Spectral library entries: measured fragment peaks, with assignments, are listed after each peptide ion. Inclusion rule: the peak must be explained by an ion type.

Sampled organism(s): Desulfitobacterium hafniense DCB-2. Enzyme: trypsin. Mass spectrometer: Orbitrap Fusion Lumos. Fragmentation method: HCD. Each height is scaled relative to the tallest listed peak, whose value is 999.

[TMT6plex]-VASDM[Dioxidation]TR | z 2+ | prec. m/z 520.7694
112.09	63	immonium R-NH3
158.09	234	y1-NH3
175.12	541	y1
230.17	863	cleaved tag
237.09	71	int. M[Dioxidation]T-CO
256.09	40	int. ASD-H2O
259.14	231	y2-NH3
265.09	53	int. M[Dioxidation]T
274.11	48	int. ASD
276.17	81	y2
279.07	72	int. DM[Dioxidation]
301.25	254	a1
329.24	338	b1
366.10	88	int. SDM[Dioxidation]
372.28	53	a2
400.28	178	b2
422.17	64	y3-NH3
437.14	57	int. ASDM[Dioxidation]
439.20	595	y3
487.31	107	b3
511.76	40	precursor-H2O(2+)
537.20	74	y4-NH3
554.23	47	y4
584.33	67	b4-H2O
602.34	999	b4
641.26	150	y5
712.30	404	y6
737.37	35	a5
765.37	405	b5
P(correct): 90%

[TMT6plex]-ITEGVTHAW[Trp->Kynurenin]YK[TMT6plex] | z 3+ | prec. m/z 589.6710
110.07	999	immonium H
136.08	20	immonium Y
181.11	86	int. HA-CO
209.11	160	int. HA
211.12	88	int. TH-CO
221.11	23	int. TH-H2O
230.17	461	cleaved tag
231.10	18	int. TE
239.12	127	int. TH
262.12	22	int. AW[Trp->Kynurenin]
288.12	23	int. TEG
310.15	44	int. THA
315.26	104	a1
343.26	191	b1
376.28	436	y1
399.18	22	int. HAW[Trp->Kynurenin]
426.30	20	b2-H2O
444.31	91	b2
469.26	54	y5(2+)
475.27	55	b7-H2O(2+)
484.28	102	b7(2+)
519.80	41	b8(2+)
539.35	460	y2
545.36	35	a3
573.35	150	b3
614.84	24	b9(2+)
630.37	425	b4
712.40	115	y3-NH3
800.46	295	y4
802.50	28	a6
812.48	176	b6-H2O
830.49	360	b6
937.52	34	y5
P(correct): 90%

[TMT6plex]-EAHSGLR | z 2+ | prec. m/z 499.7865
102.06	94	immonium E
110.07	967	immonium H
158.09	233	y1-NH3
175.12	999	y1
181.11	86	int. AH-CO
209.10	233	int. AH
225.10	124	int. HS
230.17	457	cleaved tag
258.15	82	int. SGL
318.67	147	b4-H2O(2+)
327.68	244	b4(2+)
331.22	171	a1
347.18	493	b5-H2O(2+)
356.19	592	b5(2+)
359.22	418	b1
402.26	166	a2
430.25	514	b2
432.26	126	y4
490.78	122	precursor-H2O(2+)
491.27	116	precursor-NH3(2+)
539.32	245	a3
552.29	111	y5-NH3
567.31	245	b3
569.32	163	y5
626.35	108	a4
640.36	657	y6
654.34	194	b4
711.37	323	b5
P(correct): 98%

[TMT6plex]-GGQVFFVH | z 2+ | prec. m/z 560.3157
110.07	394	immonium H
120.08	468	immonium F
156.08	999	y1
230.17	60	cleaved tag
237.14	48	y2-H2O
255.15	122	y2
267.15	18	int. FF-CO
287.19	27	b1
295.15	10	int. FF
316.22	12	a2
344.22	51	b2
402.22	15	y3
444.28	146	a3
472.27	601	b3
543.35	271	a4
549.29	10	y4
571.34	752	b4
690.42	230	a5
718.41	721	b5
837.49	227	a6
865.48	286	b6
936.55	35	a7
964.55	34	b7
P(correct): 99%